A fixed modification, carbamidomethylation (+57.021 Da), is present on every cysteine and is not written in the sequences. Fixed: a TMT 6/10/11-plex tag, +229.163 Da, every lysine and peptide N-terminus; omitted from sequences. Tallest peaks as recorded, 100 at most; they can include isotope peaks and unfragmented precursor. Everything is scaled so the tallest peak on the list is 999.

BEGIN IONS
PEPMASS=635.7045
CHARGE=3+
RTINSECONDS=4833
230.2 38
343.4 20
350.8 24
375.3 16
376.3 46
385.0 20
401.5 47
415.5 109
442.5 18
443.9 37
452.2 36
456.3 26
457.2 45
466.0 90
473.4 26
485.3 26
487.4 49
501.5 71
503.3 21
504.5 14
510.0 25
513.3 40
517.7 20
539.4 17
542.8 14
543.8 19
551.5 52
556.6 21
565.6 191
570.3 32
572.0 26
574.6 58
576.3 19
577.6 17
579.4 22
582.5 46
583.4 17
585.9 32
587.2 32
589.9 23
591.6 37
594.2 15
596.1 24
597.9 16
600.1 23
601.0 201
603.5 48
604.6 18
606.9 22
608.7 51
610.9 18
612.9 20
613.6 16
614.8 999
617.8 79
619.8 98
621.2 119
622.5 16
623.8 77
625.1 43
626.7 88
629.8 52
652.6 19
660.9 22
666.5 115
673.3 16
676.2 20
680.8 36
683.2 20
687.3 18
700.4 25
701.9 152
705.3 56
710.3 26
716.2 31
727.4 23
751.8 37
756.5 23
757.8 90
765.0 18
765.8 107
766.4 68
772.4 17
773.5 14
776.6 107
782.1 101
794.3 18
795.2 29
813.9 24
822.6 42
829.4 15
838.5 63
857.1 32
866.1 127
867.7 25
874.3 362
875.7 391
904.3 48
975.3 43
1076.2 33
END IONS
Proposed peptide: IKETAQAMAQLSR 99%
Chemical formula: C76[13C]8H147N21[15N]2O24S
Monoisotopic mass: 1904.0919 Da
Protein: Exostosin-2 (EXT2, Q93063)
Position in protein: 167-179
Measured neutral mass: 1904.092 Da
Assignments:
| m/z | ion |
|---|---|
| 503.3 | y4 |
| 776.6 | y7 |
| 603.5 | y11^2 |
| 782.1 | y12^2 |
| 343.4 | b1 |
| 415.5 | b3^2 |
| 466.0 | b4^2 |
| 565.6 | b6^2 |
| 601.0 | b7^2 |
| 666.5 | b8^2 |
| 701.9 | b9^2 |
| 866.1 | b12^2 |

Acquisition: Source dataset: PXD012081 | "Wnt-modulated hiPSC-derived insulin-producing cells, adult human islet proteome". Material from Homo sapiens was analysed. The sample: run type: fraction series; material: hiPSC-derived pancreatic endocrine cells and adult pancreatic islets (mixed in TMT pool); extract: basic pH reversed-phase peptide fraction. The sample was digested using trypsin. Which instrument and fragmentation? Orbitrap Fusion and CID. Fragment m/z values are accurate only to about 0.5.